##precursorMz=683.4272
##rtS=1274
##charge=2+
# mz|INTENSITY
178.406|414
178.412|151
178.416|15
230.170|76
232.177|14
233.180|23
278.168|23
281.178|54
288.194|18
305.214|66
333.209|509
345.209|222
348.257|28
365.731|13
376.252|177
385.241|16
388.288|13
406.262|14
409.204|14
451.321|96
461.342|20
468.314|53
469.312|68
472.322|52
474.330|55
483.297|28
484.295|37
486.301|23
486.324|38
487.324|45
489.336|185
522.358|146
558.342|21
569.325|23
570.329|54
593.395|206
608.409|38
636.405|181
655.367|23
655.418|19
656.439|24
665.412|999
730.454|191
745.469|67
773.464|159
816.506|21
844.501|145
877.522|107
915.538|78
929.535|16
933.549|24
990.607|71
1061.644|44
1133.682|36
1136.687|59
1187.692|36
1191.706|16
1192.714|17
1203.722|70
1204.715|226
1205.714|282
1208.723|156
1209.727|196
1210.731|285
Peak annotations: y1 +K(tmtpro) at 451.32 | y2 +A at 522.36 | y3 +A at 593.40 | y4 +H at 730.45 | y4^2 at 365.73 | y5 +F at 877.52 | y6 +L at 990.61 | b1 +(tmtpro)-A at 376.25 | b2 +L at 489.34 | b3 +F at 636.41 | b4 +H at 773.46 | b5 +A at 844.50 | b6 +A at 915.54 | a1 at 348.26 | a2 at 461.34 | a3 at 608.41 | a4 at 745.47 | a5 at 816.51 | whole tag at 305.21
Putative peptide: (tmtpro)-ALFHAAK(tmtpro)
Chance of being right: 99%
PTMs: a TMTpro tag on the N-terminus and a TMTpro tag on K7
Chemical formula: C52[13C]14H106N12[15N]4O14
Intensity explained: 30%
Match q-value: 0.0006
Protein match: Gamma-soluble NSF attachment protein (NAPG, Q99747)
Protein positions: 70-76
Taxon: Homo sapiens

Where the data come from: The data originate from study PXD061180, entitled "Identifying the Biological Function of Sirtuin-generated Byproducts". Organism: Homo sapiens. Recorded for this sample: strain: HCT116; material: cell lysate; extract: soluble fraction after 48-58 °C heat gradient; multiplexed treatments: water control, O-acetyl-ADP-ribose, ADP-ribose, nicotinamide, NAD, AMP (1 mM each). Protease used: trypsin. MS2 spectra: HCD, acquired on Orbitrap Fusion Lumos.